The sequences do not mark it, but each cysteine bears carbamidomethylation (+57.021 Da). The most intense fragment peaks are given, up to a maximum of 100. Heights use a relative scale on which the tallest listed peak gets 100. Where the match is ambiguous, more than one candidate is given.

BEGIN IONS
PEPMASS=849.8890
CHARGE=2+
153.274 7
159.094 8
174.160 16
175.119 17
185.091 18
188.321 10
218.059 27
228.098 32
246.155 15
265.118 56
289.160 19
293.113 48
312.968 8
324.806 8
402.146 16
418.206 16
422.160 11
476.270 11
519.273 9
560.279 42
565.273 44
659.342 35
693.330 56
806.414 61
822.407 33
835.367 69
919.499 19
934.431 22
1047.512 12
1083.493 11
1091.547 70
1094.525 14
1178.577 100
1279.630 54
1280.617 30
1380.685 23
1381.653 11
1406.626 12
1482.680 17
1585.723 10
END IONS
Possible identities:
1. GCTTTSGDIIQFENR (0.99)
Modifications: only the fixed ones; Elemental formula: C69H111N21O27S; Monoisotopic mass: 1697.7679 Da; Error: -2.6 ppm; Source protein: Abnormal cell migration protein 18-like fibronectin type I domain-containing protein (CELE_F25E2.2, G4SF79); Species: Caenorhabditis elegans; Measured neutral mass: 1697.763 Da
What each peak is:
175.119 → y1
218.059 → b2
289.160 → y2
402.146 → b4-H2O
418.206 → y3
565.273 → y4
693.330 → y5
806.414 → y6
919.499 → y7
1091.547 → y9
1178.577 → y10
1279.630 → y11
1380.685 → y12

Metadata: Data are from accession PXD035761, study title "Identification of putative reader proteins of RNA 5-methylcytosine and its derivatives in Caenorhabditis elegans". This one is from Caenorhabditis elegans. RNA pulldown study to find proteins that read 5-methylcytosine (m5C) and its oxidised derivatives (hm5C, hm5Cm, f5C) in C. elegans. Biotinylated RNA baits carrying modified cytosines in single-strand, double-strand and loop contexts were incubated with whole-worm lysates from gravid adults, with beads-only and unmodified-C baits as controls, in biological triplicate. Recorded for this sample: material: whole worm lysate, RNA bait pulldown; time: gravid adult; medium: NGM plates with E. coli HB101. Enzymatic digestion was performed using trypsin. The peptides were measured on Q Exactive. Peaks come from MaxQuant's processed lists, in which most multiply charged fragments are given as 1+.